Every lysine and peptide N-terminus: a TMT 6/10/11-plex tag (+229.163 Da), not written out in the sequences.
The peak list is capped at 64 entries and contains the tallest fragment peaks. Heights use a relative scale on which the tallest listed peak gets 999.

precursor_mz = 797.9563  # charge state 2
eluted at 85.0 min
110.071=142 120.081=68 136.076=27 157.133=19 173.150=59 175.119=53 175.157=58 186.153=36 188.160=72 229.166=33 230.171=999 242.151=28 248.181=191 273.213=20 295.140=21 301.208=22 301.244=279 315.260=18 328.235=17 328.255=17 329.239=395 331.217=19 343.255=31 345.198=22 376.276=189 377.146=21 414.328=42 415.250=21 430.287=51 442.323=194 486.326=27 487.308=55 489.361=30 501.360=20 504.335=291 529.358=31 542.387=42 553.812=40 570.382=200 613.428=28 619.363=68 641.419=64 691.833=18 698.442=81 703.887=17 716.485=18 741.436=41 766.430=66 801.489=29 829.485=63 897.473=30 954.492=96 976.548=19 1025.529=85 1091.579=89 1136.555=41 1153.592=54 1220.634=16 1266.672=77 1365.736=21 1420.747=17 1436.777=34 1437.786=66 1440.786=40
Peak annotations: 376.276 is y1 | 504.335 is y2 | 619.363 is y3 | 766.430 is y4 | 897.473 is y5 | 954.492 is y6 | 1025.529 is y7 | 1153.592 is y8 | 1266.672 is y9 | 329.239 is b1 | 442.323 is b2 | 570.382 is b3 | 641.419 is b4 | 698.442 is b5 | 829.485 is b6 | 976.548 is b7 | 1091.579 is b8 | 486.326 is y2-18 | 487.308 is y2-17 | 1136.555 is y8-17 | 301.244 is a1 | 414.328 is a2 | 542.387 is a3 | 613.428 is a4 | 801.489 is a6 | 242.151 is int(IQ) | 120.081 is F immonium | 230.171 is cleaved tag
ID: VIQAGMFDQK - 99%
Modifications: only the fixed ones
Precursor error: +1.6 ppm
Matched intensity: 73%
Bond coverage: 9 of 9
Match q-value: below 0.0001

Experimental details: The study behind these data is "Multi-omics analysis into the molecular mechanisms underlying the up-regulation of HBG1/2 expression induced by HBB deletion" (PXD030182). Derived from Homo sapiens. Sample conditions: strain: HUDEP2; material: cells; mixed conditions: wild type and HBB knockout. Proteolysis was carried out with trypsin. Acquisition: HCD on LTQ Orbitrap.